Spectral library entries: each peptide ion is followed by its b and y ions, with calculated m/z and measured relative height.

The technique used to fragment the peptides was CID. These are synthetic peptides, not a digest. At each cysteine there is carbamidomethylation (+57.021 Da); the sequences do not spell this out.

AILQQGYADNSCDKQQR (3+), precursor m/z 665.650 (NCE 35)
280.169 11 y4^2
298.213 64 b3
426.271 53 b4
518.235 64 y8^2
554.330 96 b5
559.331 11 y4
575.749 64 y9^2
611.351 149 b6
692.799 106 y11^2
721.310 436 y12^2
774.414 11 b7
785.339 648 y13^2
849.368 510 y14^2
905.910 999 y15^2

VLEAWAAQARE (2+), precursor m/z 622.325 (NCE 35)
213.160 127 b2
287.651 16 y5^2
304.162 111 y2
342.202 127 b3
375.199 285 y3
413.239 159 b4
416.209 63 y7^2
451.728 32 y8^2
503.257 270 y4
516.249 222 y9^2
548.799 999 b10^2
572.791 619 y10^2
574.294 507 y5
599.319 507 b5
645.331 555 y6
670.356 301 b6
741.393 206 b7
831.411 412 y7
869.452 254 b8
902.448 222 y8
940.489 143 b9
1031.490 222 y9
1096.590 79 b10
1144.575 174 y10

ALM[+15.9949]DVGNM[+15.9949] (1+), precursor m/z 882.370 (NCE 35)
280.096 50 y2
332.164 30 b3
337.118 100 y3
436.186 200 y4
447.191 190 b4
546.259 999 b5
551.213 200 y5
603.281 280 b6
698.248 310 y6
717.324 450 b7

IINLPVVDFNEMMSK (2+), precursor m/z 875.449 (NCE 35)
341.218 160 b3
365.185 10 y3
454.302 130 b4
496.226 20 y4
501.207 20 y8^2
551.355 20 b5
625.268 10 y5
648.802 110 y11^2
650.424 20 b6
705.344 40 y12^2
739.311 50 y6
749.492 60 b7
762.365 60 y13^2
818.907 10 y14^2
886.380 40 y7
1001.407 120 y8
1011.587 10 b9
1100.475 60 y9
1125.630 10 b10
1199.543 40 y10
1254.673 20 b11
1296.596 999 y11
1385.713 20 b12
1409.680 40 y12
1516.754 20 b13
1523.723 40 y13